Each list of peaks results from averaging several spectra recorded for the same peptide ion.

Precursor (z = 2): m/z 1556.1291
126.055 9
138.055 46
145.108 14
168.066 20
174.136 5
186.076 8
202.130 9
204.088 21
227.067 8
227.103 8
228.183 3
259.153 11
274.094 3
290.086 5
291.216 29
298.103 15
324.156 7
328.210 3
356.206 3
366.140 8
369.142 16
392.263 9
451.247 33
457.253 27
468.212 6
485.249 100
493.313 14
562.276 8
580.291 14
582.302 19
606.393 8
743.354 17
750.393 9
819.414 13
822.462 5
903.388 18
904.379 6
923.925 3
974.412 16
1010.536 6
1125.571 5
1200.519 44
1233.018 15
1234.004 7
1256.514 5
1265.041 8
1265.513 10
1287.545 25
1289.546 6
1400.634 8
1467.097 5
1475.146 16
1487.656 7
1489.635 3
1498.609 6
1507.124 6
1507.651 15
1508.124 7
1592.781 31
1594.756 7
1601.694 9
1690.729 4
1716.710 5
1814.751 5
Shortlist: {"[iTRAQ4plex]-GGPEPPAS[Phospho]SEM[Oxidation]DDNSLSPEAC[Carbamidomethyl]YEC[Carbamidomethyl]K[iTRAQ4plex]": "65%", "[iTRAQ4plex]-GGPEPPASS[Phospho]EM[Oxidation]DDNSLSPEAC[Carbamidomethyl]YEC[Carbamidomethyl]K[iTRAQ4plex]": "30%"}
Protein match: Fibrillin-1 (Fbn1, Q61554) | Protein's organism: Mus musculus
Ions assigned, taking the likeliest candidate: y1+ (291.216), y2+ (451.247), y3+ (580.291), y4+ (743.354), y5+ (903.388), y8+ (1200.519), y9+ (1287.545), y10+ (1400.634), y11+ (1487.656), b1+ (202.130), b2+ (259.153), b3+ (356.206), b4+ (485.249), b5+ (582.302), b7+ (750.393), y3-H2O+ (562.276), y14-NH3+ (1814.751), b8-H3PO4+ (819.414), a1+ (174.136), a3+ (328.210), a4+ (457.253), int PE (227.103), int EC[Carbamidomethyl] (290.086), int PEP (324.156), tag ion (145.108), y5+ M+1 (904.379)

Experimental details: Species of origin: Mus musculus. The technique used to fragment the peptides was HCD.